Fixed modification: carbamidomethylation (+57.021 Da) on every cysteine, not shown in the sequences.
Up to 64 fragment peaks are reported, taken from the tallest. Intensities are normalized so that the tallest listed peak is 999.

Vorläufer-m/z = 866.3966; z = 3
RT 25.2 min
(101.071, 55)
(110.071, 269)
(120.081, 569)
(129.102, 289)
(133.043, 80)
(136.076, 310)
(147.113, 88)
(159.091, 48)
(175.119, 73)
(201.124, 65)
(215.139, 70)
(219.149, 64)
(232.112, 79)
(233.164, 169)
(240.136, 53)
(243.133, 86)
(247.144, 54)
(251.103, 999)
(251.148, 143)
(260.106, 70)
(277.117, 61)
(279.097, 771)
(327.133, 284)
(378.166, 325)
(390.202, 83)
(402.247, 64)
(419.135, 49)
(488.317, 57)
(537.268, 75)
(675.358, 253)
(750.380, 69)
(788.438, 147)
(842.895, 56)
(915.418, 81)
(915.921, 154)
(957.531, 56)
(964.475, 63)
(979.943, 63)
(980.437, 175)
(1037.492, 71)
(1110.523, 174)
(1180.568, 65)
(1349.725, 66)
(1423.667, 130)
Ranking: no peptide assigned
Precursor neutral mass: 2596.168 Da

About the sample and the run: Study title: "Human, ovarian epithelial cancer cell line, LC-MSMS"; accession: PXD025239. Taxon: Homo sapiens. Digestion was done with trypsin. Instrument used: Q Exactive. Fragmentation used: HCD.